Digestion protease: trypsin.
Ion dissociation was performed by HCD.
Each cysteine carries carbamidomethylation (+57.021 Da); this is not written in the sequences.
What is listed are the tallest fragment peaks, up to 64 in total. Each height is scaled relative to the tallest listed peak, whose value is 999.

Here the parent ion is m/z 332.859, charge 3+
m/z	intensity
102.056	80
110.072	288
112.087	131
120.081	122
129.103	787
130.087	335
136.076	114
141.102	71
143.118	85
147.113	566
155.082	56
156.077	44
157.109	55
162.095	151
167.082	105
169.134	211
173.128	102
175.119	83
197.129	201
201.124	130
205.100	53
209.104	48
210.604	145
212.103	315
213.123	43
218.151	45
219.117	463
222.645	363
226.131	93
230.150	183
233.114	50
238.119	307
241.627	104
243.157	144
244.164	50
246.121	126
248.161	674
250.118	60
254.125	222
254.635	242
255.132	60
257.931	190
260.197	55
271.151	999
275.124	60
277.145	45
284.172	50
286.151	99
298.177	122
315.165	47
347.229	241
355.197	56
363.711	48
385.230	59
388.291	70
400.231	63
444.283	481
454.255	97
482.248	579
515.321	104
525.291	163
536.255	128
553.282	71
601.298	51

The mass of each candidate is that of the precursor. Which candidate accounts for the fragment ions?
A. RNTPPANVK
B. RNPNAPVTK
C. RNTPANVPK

Option B, RNPNAPVTK.

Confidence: confident
Annotated peaks: 112.087: immonium R-17, 129.103: y1-18, 130.087: y1-17, 147.113: y1, 169.134: internal PV-28, 173.128: internal VT-28, 197.129: internal PV, 201.124: internal VT, 212.103: internal NP, 222.645: y4(2+), 230.150: y2-18, 233.114: b4-17(2+), 241.627: b4(2+), 243.157: a2, 248.161: y2, 254.125: b2-17, 271.151: b2, 277.145: b5(2+), 298.177: internal PVT, 347.229: y3, 355.197: y7-17(2+), 363.711: y7(2+), 444.283: y4, 454.255: a4, 482.248: b4, 515.321: y5, 525.291: a5, 536.255: b5-17, 553.282: b5